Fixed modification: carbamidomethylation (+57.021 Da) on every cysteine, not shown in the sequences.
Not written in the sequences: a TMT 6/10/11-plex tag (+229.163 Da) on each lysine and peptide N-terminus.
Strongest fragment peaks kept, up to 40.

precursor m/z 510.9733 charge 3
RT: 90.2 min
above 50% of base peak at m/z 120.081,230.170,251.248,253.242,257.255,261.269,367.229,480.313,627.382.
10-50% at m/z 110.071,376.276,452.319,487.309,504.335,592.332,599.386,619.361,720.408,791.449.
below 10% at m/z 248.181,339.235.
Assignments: [(376.276, "y1"), (504.335, "y2"), (619.361, "y3"), (720.408, "y4"), (791.449, "y5"), (367.229, "b1"), (480.313, "b2"), (627.382, "b3"), (487.309, "y2-NH3"), (339.235, "a1"), (452.319, "a2"), (599.386, "a3"), (110.071, "imm. H"), (120.081, "imm. F"), (230.170, "whole tag")]
Top hit: HLFIATDQK
Match confidence: 99%
Modifications: only the fixed ones | Elemental formula: C65[13C]8H117N15[15N]2O18 | Calculated monoisotopic mass: 1529.8972 Da | Mass error: +0.6 ppm | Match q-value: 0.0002 | Observed mass: 1529.898 Da | Residues the ladder does not order: none

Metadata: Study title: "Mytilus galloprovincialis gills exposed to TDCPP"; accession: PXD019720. Origin (species): Mytilus galloprovincialis. The proteins had been digested by trypsin. The data come from LTQ Orbitrap Elite.